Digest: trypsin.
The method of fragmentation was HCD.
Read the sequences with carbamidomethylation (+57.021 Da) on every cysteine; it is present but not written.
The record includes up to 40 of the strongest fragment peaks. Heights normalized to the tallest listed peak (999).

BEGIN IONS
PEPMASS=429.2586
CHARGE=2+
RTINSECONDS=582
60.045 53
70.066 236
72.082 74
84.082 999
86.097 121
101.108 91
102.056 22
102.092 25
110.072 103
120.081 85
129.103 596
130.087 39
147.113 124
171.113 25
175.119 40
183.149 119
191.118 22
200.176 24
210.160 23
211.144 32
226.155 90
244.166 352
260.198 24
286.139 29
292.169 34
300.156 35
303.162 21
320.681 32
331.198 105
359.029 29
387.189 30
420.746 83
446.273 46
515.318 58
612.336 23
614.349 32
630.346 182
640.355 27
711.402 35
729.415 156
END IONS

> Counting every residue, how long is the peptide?
Peptide length = 8 residues.

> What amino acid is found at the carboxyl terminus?
Lysine, i.e. K.

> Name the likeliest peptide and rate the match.
KVDALSPK (probable)

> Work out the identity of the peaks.
60.05 imm. S
70.07 imm. P
72.08 imm. V
84.08 imm. K-NH3
86.10 imm. L/I
101.11 a1
129.10 y1-H2O
130.09 y1-NH3
147.11 y1
200.18 a2
210.16 b2-H2O
211.14 b2-NH3
226.16 y2-H2O
244.17 y2
286.14 VDA internal
300.16 DAL internal
331.20 y3
387.19 DALS internal
420.75 parent-NH3++
515.32 y5
612.34 y6-H2O
614.35 b6
630.35 y6
711.40 b7
729.42 y7

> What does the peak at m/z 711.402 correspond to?
Identity of m/z 711.402: b7 - the first 7 residues (KVDALSP), charge 1+.

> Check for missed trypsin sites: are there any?
n = 1; after K1.